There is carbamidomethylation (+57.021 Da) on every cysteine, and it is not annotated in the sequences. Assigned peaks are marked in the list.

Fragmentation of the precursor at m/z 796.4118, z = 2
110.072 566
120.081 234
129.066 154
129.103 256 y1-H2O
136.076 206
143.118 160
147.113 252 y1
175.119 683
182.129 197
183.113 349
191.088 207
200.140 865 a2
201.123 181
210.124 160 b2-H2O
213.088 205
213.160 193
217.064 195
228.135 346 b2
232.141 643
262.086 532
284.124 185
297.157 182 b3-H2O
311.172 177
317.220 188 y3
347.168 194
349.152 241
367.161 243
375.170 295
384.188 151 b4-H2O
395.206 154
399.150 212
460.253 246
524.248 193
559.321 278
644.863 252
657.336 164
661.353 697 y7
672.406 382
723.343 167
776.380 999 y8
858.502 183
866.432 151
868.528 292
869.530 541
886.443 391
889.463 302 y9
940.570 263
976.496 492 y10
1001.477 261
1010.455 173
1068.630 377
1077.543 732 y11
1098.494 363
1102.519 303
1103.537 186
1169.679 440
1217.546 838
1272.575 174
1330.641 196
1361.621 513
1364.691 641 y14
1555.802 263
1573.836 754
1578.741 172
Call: QVSSLTSLN(deam)GGTEGLK
Assignment confidence: secure
Competing matches: none found
Mods: deamidation on N9; Theoretical neutral mass: 1590.8101 Da; Precursor error: -0.6 ppm; Intensity explained: 30%; Cleavages seen: 8 of 15; Protein match: Carbohydrate ABC transporter, N-acetylglucosamine/diacetylchitobiose-binding protein (SRIMR7_08820, A0ABY3YW41); Protein positions: 389-404; Species: Streptomyces rimosus; Neutral mass: 1590.809 Da; Stretches of unproven order: Q1-V2, S3-L5, G10-E13, G14-L15

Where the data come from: The sample comes from Streptomyces rimosus subsp. rimosus. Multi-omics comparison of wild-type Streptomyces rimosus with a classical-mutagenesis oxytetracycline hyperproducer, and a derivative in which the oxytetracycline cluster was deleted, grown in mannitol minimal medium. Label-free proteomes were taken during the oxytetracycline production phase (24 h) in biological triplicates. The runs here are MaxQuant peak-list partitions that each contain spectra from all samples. Sample details: material: cells. The protease here was trypsin. Analysis was carried out on Q Exactive HF. Fragment m/z values are singly charged equivalents where a charge could be assigned, and as recorded otherwise.